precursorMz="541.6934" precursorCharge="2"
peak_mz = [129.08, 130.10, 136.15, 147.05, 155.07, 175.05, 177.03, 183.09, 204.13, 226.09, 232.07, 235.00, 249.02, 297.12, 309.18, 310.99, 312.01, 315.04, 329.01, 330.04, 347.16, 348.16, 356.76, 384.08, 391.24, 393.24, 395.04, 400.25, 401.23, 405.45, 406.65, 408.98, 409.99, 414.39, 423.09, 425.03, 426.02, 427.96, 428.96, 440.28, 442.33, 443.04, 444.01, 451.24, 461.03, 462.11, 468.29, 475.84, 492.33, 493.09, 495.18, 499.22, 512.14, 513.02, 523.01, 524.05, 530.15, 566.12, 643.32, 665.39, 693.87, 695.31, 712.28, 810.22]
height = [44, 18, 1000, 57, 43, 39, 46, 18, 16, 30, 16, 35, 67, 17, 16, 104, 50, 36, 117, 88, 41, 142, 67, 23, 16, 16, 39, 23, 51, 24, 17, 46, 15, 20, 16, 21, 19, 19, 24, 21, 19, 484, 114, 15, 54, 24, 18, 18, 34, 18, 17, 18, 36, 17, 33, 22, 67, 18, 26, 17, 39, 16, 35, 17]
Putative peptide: no reliable match

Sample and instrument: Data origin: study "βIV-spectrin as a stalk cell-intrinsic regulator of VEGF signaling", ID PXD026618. Sample origin: Mus musculus. The sample: material: endothelial cells; extract: phosphopeptide enrichment, TiO2. MS instrument: Orbitrap Fusion Lumos. Fragment m/z values are accurate only to about 0.5.